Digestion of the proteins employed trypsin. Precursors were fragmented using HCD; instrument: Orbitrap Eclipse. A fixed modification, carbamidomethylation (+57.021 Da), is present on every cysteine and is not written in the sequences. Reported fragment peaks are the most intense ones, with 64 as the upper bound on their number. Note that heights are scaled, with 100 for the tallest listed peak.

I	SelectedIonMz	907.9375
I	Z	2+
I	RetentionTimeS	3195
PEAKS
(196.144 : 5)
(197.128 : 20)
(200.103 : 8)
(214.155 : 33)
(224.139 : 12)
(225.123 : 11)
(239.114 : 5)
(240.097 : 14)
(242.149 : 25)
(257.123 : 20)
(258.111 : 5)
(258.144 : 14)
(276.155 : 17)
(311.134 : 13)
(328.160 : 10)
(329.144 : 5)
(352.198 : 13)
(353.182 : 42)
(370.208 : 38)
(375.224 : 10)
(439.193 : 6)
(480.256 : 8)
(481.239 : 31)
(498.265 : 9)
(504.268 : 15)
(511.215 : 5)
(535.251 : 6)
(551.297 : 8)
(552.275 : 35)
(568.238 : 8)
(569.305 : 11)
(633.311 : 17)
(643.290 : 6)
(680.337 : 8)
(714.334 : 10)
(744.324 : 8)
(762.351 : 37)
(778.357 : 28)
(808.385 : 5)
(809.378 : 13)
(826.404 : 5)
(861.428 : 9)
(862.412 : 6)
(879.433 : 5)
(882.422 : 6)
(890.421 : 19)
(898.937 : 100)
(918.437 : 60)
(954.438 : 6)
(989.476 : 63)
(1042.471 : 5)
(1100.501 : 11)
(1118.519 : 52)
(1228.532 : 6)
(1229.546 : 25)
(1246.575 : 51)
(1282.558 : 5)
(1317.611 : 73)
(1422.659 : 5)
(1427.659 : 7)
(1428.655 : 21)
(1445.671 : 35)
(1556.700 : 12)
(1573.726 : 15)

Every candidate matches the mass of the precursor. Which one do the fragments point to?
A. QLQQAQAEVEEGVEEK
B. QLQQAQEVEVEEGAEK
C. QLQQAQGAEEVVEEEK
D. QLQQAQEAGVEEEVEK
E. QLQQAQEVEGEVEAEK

Answer: D
Ion types: b and y; matched: 12 for A, 13 for B, 12 for C, 18 for D and 13 for E.

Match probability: 99%
Identified fragments:
200.103 internal QA
214.155 a2+
224.139 b2-H2O+
225.123 b2-NH3+
242.149 b2+
257.123 internal QQ
258.144 y2-H2O+
276.155 y2+
311.134 internal AQE-H2O
328.160 internal QQA
329.144 internal AQE
352.198 b3-H2O+
353.182 b3-NH3+
370.208 b3+
375.224 y3+
480.256 b4-H2O+
481.239 b4-NH3+
498.265 b4+
504.268 y4+
551.297 b5-H2O+
552.275 b5-NH3+
569.305 b5+
633.311 y5+
680.337 b6-NH3+
714.334 y13-H2O++
762.351 y6+
778.357 y14-H2O++
808.385 b7-H2O+
809.378 b7-NH3+
826.404 b7+
861.428 y7+
879.433 b8-H2O+
898.937 precursor-H2O++
918.437 y8+
989.476 y9+
1100.501 y10-H2O+
1118.519 y10+
1229.546 y11-NH3+
1246.575 y11+
1317.611 y12+
1422.659 b13-H2O+
1427.659 y13-H2O+
1428.655 y13-NH3+
1445.671 y13+
1556.700 y14-NH3+
1573.726 y14+